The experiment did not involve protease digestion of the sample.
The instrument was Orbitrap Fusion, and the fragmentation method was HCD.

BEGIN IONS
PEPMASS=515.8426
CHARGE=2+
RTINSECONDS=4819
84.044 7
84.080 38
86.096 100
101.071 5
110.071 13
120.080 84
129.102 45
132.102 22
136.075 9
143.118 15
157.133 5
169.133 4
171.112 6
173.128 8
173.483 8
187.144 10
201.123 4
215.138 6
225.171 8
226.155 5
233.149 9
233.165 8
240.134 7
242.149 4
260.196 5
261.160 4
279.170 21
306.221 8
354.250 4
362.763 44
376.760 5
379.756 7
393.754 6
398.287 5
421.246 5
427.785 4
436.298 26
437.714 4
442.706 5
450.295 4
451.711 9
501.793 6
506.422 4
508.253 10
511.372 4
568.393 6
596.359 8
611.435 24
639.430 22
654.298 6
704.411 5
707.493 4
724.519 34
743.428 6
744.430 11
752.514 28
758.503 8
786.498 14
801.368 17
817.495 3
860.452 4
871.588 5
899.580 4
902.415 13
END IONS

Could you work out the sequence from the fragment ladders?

Precursor (2+) at m/z 515.8426: neutral mass 1029.671 Da.

Start at 1.007 (a proton) and follow the b series from the N-terminus:
b? 398.287: +397.280 = an unread stretch
b? 511.372: +113.085 = L/I
b? 568.393: +57.021 = G
b? 639.430: +71.037 = A
b? 752.514: +113.084 = L/I
b? 899.580: +147.066 = F
Taking water and the last b ion from MH+ leaves 113.09 = L/I

These steps get as far as (397.280 Da)LGALFL, leaving the gaps open. Any L could be I.

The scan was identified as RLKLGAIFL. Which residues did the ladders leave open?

The gap of 397.280 is RLK, calculated 397.280.
Total: 1029.670 Da calculated, 1029.671 Da from the precursor.

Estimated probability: 0.99
Marked peaks:
ion	m/z
Imm-K-NH3	84.08
Imm-L/I	86.10
Imm-F	120.08
y1	132.10
internal-LGA	242.15
y2-H2O	261.16
y2	279.17
b7²⁺	376.76
b3	398.29
b8²⁺	450.30
b4	511.37
b5	568.39
a6	611.44
b6	639.43
a7	724.52
b7	752.51
a8	871.59
b8	899.58